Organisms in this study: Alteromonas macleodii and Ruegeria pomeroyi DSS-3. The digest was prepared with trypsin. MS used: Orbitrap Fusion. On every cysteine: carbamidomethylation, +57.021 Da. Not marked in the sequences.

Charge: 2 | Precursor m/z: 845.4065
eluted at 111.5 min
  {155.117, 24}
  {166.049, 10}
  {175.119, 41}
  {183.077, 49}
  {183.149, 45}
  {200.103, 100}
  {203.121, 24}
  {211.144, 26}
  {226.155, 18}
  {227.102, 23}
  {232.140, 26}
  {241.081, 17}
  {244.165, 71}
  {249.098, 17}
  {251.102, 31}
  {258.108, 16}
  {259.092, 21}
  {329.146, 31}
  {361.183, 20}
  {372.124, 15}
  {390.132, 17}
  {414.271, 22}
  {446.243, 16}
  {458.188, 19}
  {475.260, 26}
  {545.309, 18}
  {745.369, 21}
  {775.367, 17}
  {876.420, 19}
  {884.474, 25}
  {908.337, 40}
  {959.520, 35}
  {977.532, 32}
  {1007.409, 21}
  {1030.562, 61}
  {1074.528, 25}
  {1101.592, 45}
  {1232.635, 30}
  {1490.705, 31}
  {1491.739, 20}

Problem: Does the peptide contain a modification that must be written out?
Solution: Nope.

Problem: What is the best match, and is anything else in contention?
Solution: AQEEMAALTEAMGLPK [0.90]

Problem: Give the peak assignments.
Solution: 183.077 b2-NH3, 183.149 LP-CO internal, 200.103 b2, 211.144 LP internal, 226.155 y2-H2O, 241.081 EE-H2O internal, 244.165 y2, 258.108 QE internal, 259.092 EE internal, 329.146 b3, 372.124 EEM-H2O internal, 390.132 EEM internal, 414.271 y4, 458.188 b4, 545.309 y5, 959.520 y9, 1030.562 y10, 1101.592 y11, 1232.635 y12, 1490.705 y14